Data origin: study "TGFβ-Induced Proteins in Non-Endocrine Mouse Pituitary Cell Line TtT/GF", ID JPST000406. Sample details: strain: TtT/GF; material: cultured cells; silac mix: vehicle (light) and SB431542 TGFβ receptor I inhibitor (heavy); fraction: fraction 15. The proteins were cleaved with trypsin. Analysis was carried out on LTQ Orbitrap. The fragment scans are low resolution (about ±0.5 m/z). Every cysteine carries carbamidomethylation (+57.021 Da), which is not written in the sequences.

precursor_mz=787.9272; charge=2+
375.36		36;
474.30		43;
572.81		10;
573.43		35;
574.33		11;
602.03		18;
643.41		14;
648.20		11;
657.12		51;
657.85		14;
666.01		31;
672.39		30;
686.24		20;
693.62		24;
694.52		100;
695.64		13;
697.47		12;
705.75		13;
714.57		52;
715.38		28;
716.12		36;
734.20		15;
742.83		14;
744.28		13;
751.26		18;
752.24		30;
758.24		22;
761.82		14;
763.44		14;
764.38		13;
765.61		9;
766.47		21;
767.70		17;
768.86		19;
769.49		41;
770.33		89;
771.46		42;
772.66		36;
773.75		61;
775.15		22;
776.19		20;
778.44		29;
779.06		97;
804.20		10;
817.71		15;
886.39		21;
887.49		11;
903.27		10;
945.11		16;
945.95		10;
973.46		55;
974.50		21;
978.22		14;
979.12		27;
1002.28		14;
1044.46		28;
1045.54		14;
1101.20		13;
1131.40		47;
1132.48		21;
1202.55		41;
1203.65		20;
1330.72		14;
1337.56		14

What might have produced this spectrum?
FPQASASDVVVVHGR(+6.02)
Est. probability: 0.99

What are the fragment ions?
375.36 -> y3, 474.30 -> y4, 573.43 -> y5, 602.03 -> y12(2+) or b6, 666.01 -> y13(2+), 672.39 -> y6, 714.57 -> y14(2+), 771.46 -> y7, 779.06 -> parent-H2O(2+), 804.20 -> b8, 886.39 -> y8 or b9-NH3, 903.27 -> b9, 973.46 -> y9, 974.50 -> y9 iso1, 1002.28 -> b10, 1044.46 -> y10, 1045.54 -> y10 iso1, 1131.40 -> y11, 1132.48 -> y11 iso1, 1202.55 -> y12, 1203.65 -> y12 iso1, 1330.72 -> y13, 1337.56 -> b13

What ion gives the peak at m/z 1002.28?
At m/z 1002.28: b10, corresponding to the first 10 residues (FPQASASDVV), charge 1+.

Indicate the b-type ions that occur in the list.
b8, b9, b10 and b13.